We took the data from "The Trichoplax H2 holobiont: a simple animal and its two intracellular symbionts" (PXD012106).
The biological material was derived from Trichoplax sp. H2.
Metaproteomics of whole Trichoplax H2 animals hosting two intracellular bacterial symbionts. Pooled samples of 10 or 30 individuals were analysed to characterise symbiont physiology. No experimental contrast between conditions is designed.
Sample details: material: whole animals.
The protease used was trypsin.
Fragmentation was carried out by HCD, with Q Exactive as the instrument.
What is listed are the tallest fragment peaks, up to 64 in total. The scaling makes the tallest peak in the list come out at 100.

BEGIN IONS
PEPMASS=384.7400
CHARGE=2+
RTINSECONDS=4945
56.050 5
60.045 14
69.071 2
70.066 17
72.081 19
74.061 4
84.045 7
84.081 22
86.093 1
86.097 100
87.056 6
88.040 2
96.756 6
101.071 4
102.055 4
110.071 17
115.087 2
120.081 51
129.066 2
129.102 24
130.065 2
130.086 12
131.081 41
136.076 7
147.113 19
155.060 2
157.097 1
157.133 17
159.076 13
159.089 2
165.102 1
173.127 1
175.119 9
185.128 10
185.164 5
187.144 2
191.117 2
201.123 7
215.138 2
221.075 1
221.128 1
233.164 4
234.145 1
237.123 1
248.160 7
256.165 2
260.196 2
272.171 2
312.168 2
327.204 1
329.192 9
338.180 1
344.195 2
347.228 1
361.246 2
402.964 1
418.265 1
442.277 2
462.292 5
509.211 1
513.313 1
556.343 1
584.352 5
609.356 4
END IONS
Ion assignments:
| m/z | ion |
|---|---|
| 175.119 | y1 +R |
| 329.192 | y3 +PG |
| 442.277 | y4 +I |
| 513.313 | y5 +A |
| 584.352 | y6 +A |
| 185.128 | b2 +IA |
| 256.165 | b3 +A |
| 327.204 | b4 +A |
| 312.168 | y3-NH3 |
| 157.133 | a2 |
| 70.066 | P immonium |
| 86.097 | L/I immonium |
Best hit: IAAAIPGR (99%)
Formula: C34H61N11O9
Theoretical neutral mass: 767.4654 Da
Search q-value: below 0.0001
Order taken from the database: I1-A2, P6-G7